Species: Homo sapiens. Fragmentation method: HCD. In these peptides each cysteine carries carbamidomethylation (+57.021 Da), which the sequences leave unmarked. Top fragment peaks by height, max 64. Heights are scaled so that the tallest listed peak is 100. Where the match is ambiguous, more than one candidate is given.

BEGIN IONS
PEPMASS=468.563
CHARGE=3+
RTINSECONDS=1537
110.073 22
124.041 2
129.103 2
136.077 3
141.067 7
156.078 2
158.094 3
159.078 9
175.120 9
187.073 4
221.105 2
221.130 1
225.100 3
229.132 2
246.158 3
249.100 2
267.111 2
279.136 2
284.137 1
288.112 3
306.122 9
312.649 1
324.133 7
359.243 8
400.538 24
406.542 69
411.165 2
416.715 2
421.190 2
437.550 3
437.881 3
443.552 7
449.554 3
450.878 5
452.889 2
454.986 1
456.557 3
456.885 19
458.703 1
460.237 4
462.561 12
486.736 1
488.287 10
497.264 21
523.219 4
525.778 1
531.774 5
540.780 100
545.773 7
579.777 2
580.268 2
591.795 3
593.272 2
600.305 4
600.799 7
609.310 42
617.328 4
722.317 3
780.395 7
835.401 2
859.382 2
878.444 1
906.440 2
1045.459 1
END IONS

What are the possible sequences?
* GEHSGRYEELAR, confident, 99%

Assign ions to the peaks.
ion	m/z
Imm-H	110.07
Imm-Y	136.08
y1-NH3	158.09
a2	159.08
y1	175.12
b2	187.07
internal HS	225.10
y2-NH3	229.13
y2	246.16
internal EH-H2O	249.10
internal EH	267.11
b3-H2O	306.12
b6²⁺	312.65
b3	324.13
y3	359.24
y10³⁺	406.54
b4	411.17
y11³⁺	449.55
b8²⁺	458.70
y7-NH3²⁺	460.24
precursor-H2O³⁺	462.56
y4	488.29
y8²⁺	497.26
y9-H2O²⁺	531.77
y9²⁺	540.78
y5-NH3	600.31
y10-NH3²⁺	600.80
y10²⁺	609.31
y5	617.33
y6	780.40